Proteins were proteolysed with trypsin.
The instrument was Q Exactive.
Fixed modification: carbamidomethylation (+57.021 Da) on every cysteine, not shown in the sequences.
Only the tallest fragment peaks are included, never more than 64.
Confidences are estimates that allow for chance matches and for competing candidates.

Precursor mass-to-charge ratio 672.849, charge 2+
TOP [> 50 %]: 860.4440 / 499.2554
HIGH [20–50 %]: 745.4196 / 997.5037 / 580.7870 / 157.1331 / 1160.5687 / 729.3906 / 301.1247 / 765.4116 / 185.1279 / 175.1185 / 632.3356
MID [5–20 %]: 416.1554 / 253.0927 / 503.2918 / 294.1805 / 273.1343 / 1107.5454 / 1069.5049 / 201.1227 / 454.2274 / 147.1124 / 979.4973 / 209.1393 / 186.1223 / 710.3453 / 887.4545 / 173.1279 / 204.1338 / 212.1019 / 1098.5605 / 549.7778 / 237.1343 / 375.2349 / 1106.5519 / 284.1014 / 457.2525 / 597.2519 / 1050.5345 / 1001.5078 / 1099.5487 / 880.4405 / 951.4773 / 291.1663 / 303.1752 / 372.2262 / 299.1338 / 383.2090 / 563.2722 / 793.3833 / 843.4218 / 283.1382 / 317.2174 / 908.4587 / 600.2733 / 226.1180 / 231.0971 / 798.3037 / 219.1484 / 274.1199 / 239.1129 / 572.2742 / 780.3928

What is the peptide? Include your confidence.
* AIYHDLEQSIR	99%

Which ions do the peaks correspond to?
175.12 (y_1+) | 375.23 (y_3+) | 503.29 (y_4+) | 632.34 (y_5+) | 745.42 (y_6+) | 860.44 (y_7+) | 997.50 (y_8+) | 499.26 (y_8++) | 1160.57 (y_9+) | 580.79 (y_9++) | 185.13 (b_2+) | 600.27 (b_5+) | 843.42 (y_7-NH3+) | 979.50 (y_8-H2O+) | 572.27 (y_9-NH3++) | 157.13 (a_2+) | 173.13 (SI-CO internal) | 201.12 (SI internal) | 253.09 (HD internal) | 416.16 (YHD internal)

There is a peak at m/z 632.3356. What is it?
Ion: y_5+. m/z: 632.3356. Corresponds to the last 5 residues (EQSIR), charge 1+.

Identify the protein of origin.
Protein kinase C and casein kinase substrate in neurons protein 2 (PACSIN2, Q9UNF0), residues 265 to 275.

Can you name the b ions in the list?
b2 and b5.

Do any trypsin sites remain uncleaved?
Zero.